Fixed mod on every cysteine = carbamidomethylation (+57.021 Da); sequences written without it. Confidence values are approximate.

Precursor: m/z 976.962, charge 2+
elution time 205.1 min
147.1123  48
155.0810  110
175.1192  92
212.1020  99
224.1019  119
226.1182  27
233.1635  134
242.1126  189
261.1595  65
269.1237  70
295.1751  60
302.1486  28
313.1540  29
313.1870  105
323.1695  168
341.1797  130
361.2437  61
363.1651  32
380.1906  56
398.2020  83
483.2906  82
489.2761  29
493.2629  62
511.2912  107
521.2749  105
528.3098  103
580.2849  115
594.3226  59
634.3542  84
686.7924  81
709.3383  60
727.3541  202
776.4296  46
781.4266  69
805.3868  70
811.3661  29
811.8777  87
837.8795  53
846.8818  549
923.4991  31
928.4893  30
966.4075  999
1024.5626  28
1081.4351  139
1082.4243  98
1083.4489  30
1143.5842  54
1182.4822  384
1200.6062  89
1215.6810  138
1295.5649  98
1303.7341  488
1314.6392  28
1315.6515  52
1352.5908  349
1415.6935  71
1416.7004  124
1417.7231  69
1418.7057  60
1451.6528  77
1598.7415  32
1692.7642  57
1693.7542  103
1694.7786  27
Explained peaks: 175.12 (y1), 580.28 (y5), 966.41 (y8), 1081.44 (y9), 1182.48 (y10), 1295.56 (y11), 1352.59 (y12), 1451.65 (y13), 1692.76 (y16), 846.88 (y16²⁺), 261.16 (b2), 837.88 (y16-H2O²⁺), 233.16 (a2), 155.08 (PG internal), 224.10 (PGS-H2O internal), 242.11 (PGS internal), 341.18 (PGSV internal), 398.20 (PGSVG internal), 1693.75 (y16 iso1)
Ranking:
1) FLPGSVGITDPCESGNFR (very strong)
PTMs: only the fixed ones
Molecular formula: C85H129N23O28S
Calculated mass: 1951.9098 Da
Matched intensity: 52%
Protein match: Interleukin enhancer-binding factor 2 (ILF2, Q12905)
Location: 280-297
Taxon: Homo sapiens
Residues the ladder does not order: F1-L2, P3-S5, P11-E13, S14-F17

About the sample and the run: Sample organism: Homo sapiens. Conditions of this sample: strain: K562; treatment: none (nuclear proteome); extract: nuclear extract, FASP digest; method: label-free, SAX fractionation; fraction: SAX pH 11. Fragmentation mode: HCD.